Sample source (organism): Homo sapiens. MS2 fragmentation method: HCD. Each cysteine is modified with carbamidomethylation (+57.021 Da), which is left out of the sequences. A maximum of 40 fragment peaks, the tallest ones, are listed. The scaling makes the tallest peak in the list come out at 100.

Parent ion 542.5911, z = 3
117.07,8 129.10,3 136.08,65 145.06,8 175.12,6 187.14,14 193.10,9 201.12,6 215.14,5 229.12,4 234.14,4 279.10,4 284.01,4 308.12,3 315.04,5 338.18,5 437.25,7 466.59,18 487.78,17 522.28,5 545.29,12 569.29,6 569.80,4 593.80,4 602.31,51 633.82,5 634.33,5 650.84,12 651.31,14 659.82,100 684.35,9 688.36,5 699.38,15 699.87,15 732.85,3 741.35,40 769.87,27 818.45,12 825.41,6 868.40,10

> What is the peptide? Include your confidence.
  SGYDNDRPGNLVYR: 0.99

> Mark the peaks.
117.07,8 [a2] 129.10,3 [unknown] 136.08,65 [immonium Y] 145.06,8 [b2] 175.12,6 [y1] 187.14,14 [unknown] 193.10,9 [unknown] 201.12,6 [unknown] 215.14,5 [unknown] 229.12,4 [unknown] 234.14,4 [unknown] 279.10,4 [int YD] 284.01,4 [unknown] 308.12,3 [b3] 315.04,5 [unknown] 338.18,5 [y2] 437.25,7 [y3] 466.59,18 [unknown] 487.78,17 [y8²⁺] 522.28,5 [unknown] 545.29,12 [y9²⁺] 569.29,6 [unknown] 569.80,4 [unknown] 593.80,4 [y10-NH3²⁺] 602.31,51 [y10²⁺] 633.82,5 [unknown] 634.33,5 [unknown] 650.84,12 [unknown] 651.31,14 [y11-NH3²⁺] 659.82,100 [y11²⁺] 684.35,9 [unknown] 688.36,5 [unknown] 699.38,15 [unknown] 699.87,15 [unknown] 732.85,3 [unknown] 741.35,40 [y12²⁺] 769.87,27 [y13²⁺] 818.45,12 [y7] 825.41,6 [unknown] 868.40,10 [unknown]

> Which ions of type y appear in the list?
y1, y2, y3, y7, y8, y9, y10, y11, y12 and y13.